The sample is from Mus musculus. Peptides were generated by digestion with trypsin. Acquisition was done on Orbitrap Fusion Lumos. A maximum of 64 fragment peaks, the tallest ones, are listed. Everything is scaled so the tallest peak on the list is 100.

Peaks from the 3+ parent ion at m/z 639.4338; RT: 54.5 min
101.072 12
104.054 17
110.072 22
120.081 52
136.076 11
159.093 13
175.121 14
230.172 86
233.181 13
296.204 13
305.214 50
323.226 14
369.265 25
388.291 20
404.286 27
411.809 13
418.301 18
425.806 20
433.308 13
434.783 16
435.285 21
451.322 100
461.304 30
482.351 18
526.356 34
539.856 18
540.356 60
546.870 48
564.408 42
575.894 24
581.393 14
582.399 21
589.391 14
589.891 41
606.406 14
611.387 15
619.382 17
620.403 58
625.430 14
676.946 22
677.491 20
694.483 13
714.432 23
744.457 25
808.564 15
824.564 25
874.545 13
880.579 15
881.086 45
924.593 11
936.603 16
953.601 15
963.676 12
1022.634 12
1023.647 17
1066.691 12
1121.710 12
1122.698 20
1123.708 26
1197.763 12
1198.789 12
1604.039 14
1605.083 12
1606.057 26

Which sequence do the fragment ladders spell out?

For the precursor at m/z 639.4338 in charge state 3+, the neutral mass is 1915.280 Da.

y series, C-terminal end first, starting from the mass of water plus a proton (19.018):
y1 451.322: +432.304 = K(+304.21)
y2 564.408: +113.086 = L/I
y3 677.491: +113.083 = L/I
y4 824.564: +147.073 = F
y5 953.601: +129.037 = E
y6 1066.691: +113.090 = L/I
MH+ - last y ion: 849.60 = a gap consistent with K(+304.21) + L/I, after taking off the terminal +304.21

Putting the steps together: [849.60]LEFLLK[TMTpro]. This is not a full sequence. Mass does not tell L from I, so L stands for either.

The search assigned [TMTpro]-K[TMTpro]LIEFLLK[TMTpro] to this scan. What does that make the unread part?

The gap of 849.60 is [TMTpro]-K[TMTpro]L, calculated 849.593.
Calculated mass 1915.269 Da; observed 1915.280 Da.

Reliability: 99%
Fragment annotation: 120.081 Imm-F, 305.214 tag ion, 369.265 b1^2+, 425.806 b2^2+, 433.308 y1-18, 451.322 y1, 482.351 b3^2+, 546.870 b4^2+, 564.408 y2, 581.393 y7-18^2+, 620.403 b5^2+, 676.946 b6^2+, 677.491 y3, 824.564 y4, 953.601 y5, 963.676 b3, 1066.691 y6